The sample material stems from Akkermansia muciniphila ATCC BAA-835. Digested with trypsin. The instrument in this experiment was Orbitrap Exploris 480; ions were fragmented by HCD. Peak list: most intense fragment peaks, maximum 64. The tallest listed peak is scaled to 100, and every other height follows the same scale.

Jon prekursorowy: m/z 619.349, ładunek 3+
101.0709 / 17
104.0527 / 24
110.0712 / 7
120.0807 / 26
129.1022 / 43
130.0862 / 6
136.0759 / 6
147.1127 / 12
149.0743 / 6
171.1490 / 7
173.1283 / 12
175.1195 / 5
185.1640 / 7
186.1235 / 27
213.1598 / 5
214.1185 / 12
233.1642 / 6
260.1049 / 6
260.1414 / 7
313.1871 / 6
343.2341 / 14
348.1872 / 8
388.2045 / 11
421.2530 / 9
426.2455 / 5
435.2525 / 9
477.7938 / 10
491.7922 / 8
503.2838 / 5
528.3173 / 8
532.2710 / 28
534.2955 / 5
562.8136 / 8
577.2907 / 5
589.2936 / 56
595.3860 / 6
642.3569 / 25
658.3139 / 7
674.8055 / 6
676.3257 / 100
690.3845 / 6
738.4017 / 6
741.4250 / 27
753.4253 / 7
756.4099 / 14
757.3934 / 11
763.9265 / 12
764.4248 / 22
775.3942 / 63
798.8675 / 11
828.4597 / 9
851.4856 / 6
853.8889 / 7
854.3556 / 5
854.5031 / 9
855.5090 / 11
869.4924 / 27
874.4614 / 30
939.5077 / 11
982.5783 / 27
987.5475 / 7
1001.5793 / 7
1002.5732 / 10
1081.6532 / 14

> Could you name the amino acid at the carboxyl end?
K (lysine).

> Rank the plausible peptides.
MKQPLGTLLVVSGPSGSGK
Certainty: very high, 99%
Runners-up: none found

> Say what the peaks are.
* 676.3257 = y8
* 775.3942 = y9
* 589.2936 = y7
* 129.1022 = y1-H2O
* 874.4614 = y10
* 532.2710 = y6
* 869.4924 = b8
* 186.1235 = y2-H2O
* 982.5783 = b9
* 104.0527 = M immonium
* 101.0709 = Q immonium
* 1081.6532 = b10
* 756.4099 = b7
* 147.1127 = y1
* 757.3934 = y9-H2O
* 388.2045 = b3
* 435.2525 = b8²⁺
* 348.1872 = y4
* 491.7922 = b9²⁺
* 260.1414 = b2
* 185.1640 = internal LV-CO
* 987.5475 = y11
* 658.3139 = y8-H2O
* 130.0862 = y1-NH3
* 595.3860 = internal PLGTLL
* 738.4017 = b7-H2O
* 851.4856 = b8-H2O
* 426.2455 = b8-H2O²⁺
* 213.1598 = internal LV

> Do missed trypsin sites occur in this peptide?
1 (after K2).

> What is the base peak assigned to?
m/z 676.3257 is assigned as y8, that is, the last 8 residues (SGPSGSGK), charge 1+.

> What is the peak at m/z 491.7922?
That peak, m/z 491.7922, is b9²⁺: the first 9 residues (MKQPLGTLL), charge 2+.